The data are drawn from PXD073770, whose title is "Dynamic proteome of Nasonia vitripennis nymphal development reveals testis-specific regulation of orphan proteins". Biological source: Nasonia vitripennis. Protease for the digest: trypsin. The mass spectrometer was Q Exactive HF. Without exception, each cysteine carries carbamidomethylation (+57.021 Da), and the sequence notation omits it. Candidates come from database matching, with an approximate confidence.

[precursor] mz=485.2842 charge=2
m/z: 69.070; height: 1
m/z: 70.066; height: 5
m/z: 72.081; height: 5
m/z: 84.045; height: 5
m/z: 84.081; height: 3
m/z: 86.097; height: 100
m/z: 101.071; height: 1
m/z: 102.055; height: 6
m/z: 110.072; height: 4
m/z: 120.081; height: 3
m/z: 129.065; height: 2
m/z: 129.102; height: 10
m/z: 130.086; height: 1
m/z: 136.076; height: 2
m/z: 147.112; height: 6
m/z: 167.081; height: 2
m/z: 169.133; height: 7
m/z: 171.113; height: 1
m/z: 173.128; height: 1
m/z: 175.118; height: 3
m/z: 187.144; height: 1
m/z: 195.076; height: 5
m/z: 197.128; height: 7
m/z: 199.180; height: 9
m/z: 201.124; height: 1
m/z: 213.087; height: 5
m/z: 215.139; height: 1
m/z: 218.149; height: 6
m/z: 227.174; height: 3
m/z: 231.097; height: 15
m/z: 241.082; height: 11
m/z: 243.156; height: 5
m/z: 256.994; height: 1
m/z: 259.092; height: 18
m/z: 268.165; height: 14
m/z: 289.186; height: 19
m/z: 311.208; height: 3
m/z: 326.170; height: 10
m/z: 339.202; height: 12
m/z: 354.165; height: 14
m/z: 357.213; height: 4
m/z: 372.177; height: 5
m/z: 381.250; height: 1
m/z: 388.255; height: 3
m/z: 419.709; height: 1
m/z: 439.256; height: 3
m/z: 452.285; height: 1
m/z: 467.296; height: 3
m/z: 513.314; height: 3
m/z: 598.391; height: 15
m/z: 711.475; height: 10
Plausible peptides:
* EEIIPVAAK | 99%
Mods: none | Formula: C44H76N10O14 | Backbone bonds with an ion: 7 of 8 | Stretches of unproven order: none
Labelled peaks: 147.11 y1, 218.15 y2, 289.19 y3, 388.26 y4, 243.16 y5²⁺, 598.39 y6, 711.48 y7, 259.09 b2, 372.18 b3, 129.10 y1-H2O, 130.09 y1-NH3, 201.12 y2-NH3, 241.08 b2-H2O, 354.17 b3-H2O, 102.06 a1, 231.10 a2, 169.13 int PV-CO, 171.11 int VA, 197.13 int PV, 199.18 int II-CO, 227.17 int II, 268.17 int PVA, 339.20 int PVAA, 381.25 int IPVA, 70.07 immonium P, 72.08 immonium V, 84.05 immonium E-H2O, 84.08 immonium K-NH3, 86.10 immonium L/I